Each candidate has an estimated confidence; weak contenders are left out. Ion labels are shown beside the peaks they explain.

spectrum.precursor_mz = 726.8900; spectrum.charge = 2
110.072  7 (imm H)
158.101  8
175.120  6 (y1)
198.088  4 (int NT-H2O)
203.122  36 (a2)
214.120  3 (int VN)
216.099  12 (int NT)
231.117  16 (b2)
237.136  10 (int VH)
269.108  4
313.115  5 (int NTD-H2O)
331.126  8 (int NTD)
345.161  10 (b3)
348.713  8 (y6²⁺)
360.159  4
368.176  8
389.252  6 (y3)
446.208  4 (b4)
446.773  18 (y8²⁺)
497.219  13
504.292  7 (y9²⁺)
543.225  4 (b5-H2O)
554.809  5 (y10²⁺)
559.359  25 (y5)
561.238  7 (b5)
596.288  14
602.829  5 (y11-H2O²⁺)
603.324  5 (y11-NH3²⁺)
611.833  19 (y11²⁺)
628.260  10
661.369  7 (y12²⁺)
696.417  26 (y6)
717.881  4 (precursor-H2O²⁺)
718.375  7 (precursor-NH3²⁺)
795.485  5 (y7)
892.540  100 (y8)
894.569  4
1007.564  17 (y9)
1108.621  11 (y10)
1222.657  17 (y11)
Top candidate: MVNTDPVHGLLTR 99%
Mods: none; Molecular formula: C62H105N19O19S; Backbone bonds with an ion: 10 of 12; Protein's organism: Homo sapiens; Order not fixed by the main ion series: G9-L10, L11-T12

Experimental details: The sample is from Homo sapiens. Fragmented using HCD.